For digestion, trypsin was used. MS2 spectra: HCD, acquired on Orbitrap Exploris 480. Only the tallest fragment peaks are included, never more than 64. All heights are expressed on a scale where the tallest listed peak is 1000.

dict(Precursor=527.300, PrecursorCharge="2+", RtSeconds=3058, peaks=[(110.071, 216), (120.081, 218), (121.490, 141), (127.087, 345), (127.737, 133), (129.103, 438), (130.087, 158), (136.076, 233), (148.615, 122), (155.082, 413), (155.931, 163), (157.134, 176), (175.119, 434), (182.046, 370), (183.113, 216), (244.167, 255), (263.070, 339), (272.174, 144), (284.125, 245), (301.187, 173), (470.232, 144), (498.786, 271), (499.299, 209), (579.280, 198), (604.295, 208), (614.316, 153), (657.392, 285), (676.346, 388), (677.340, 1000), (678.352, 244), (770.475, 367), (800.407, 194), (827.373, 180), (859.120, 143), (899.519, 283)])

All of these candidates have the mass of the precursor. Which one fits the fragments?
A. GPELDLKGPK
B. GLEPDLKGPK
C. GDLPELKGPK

Result: A, GPELDLKGPK. b and y ions matched in the spectrum: 8 for A, 4 for B and 3 for C.

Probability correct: 99%
Assignments: a2 at 127.087; y1-H2O at 129.103; y1-NH3 at 130.087; b2 at 155.082; y2 at 244.167; b3 at 284.125; y3 at 301.187; y9(2+) at 498.786; y6 at 657.392; y7 at 770.475; y8 at 899.519